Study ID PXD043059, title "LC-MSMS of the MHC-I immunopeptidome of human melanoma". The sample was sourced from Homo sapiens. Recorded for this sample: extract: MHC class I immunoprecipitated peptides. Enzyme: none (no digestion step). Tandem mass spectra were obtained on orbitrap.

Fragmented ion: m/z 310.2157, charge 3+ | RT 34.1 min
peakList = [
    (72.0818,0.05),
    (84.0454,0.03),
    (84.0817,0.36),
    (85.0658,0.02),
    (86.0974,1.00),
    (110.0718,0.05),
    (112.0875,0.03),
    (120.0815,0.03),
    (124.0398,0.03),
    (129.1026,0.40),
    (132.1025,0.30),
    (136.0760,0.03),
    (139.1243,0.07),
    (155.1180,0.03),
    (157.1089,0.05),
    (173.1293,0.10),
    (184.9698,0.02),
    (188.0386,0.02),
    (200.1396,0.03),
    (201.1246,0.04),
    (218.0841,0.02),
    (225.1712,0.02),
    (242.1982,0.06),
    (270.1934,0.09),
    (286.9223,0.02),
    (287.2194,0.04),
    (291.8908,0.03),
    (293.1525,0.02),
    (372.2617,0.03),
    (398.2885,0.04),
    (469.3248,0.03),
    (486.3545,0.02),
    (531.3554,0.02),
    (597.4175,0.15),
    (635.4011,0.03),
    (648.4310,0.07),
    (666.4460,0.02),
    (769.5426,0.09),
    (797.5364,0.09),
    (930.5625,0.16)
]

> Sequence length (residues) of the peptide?
8 residues in total.

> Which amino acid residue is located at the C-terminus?
The residue is leucine or isoleucine (L/I).

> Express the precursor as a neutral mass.
927.625 Da, i.e. (m/z − 1.00728) × 3.

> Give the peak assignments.
y1 132.1025 | y5 531.3554 | b2 270.1934 | b3 398.2885 | b4 469.3248 | b5 597.4175 | b7 797.5364 | b6-H2O 666.4460 | a2 242.1982 | a7 769.5426 | SL-CO internal 173.1293 | KA internal 200.1396 | SL internal 201.1246 | immonium K-NH3 84.0817 | immonium L/I 86.0974 | immonium R-NH3 112.0875

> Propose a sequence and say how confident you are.
RLKAKSLL
Estimated probability: 0.98

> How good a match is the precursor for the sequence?
The deviation from the calculated m/z of 310.2149 is +2.5 ppm.

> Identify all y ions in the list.
y1 and y5.